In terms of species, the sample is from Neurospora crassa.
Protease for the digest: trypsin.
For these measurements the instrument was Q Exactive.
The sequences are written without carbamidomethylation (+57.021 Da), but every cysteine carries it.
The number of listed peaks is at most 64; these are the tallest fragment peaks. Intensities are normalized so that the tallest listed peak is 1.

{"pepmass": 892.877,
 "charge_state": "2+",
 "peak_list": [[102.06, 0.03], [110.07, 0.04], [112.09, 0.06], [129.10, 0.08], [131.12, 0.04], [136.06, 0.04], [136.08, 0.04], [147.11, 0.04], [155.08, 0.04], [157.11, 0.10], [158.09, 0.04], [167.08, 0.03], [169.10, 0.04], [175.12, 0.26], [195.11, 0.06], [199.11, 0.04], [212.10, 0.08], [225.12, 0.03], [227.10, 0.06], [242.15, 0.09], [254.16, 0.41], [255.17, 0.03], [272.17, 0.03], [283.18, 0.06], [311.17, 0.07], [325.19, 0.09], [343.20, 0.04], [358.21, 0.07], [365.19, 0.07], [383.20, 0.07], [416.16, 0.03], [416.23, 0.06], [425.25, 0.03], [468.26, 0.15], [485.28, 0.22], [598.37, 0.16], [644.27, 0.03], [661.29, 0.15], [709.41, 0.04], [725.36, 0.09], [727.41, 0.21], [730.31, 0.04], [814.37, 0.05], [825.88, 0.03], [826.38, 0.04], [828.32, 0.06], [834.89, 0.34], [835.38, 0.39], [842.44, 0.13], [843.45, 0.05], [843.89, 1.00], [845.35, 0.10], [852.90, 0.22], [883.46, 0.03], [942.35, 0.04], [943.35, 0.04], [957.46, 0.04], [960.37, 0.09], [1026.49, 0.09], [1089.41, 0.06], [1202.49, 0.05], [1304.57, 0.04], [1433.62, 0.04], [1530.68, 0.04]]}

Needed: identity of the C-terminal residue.
Arginine (R)

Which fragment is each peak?
175.12 → y1 +R
485.28 → y5
598.37 → y6 +L
727.41 → y7 +E
842.44 → y8 +D
957.46 → y9 +D
254.16 → b2 +RP
383.20 → b3 +E
661.29 → b5 +YD
157.11 → y1-H2O
158.09 → y1-NH3
468.26 → y5-NH3
709.41 → y7-H2O
1026.49 → y10-H3PO4
1304.57 → y12-H3PO4
1433.62 → y13-H3PO4
1530.68 → y14-H3PO4
365.19 → b3-H2O
644.27 → b5-NH3
730.31 → b6-H3PO4
960.37 → b8-H3PO4
1089.41 → b9-H3PO4
1202.49 → b10-H3PO4
843.89 → parent-H3PO4²⁺
155.08 → PG internal
199.11 → PE-CO internal
212.10 → PGG internal
227.10 → PE internal
311.17 → PGGV internal
325.19 → LPGG internal
102.06 → Imm-E
112.09 → Imm-R-NH3
136.08 → Imm-Y

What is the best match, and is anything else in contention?
RPEYDS(+79.97)DDELPGGVR
ID confidence: firm

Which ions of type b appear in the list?
b2, b3 and b5.

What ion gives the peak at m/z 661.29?
Ion: b5. m/z: 661.29. Corresponds to the first 5 residues (RPEYD), charge 1+.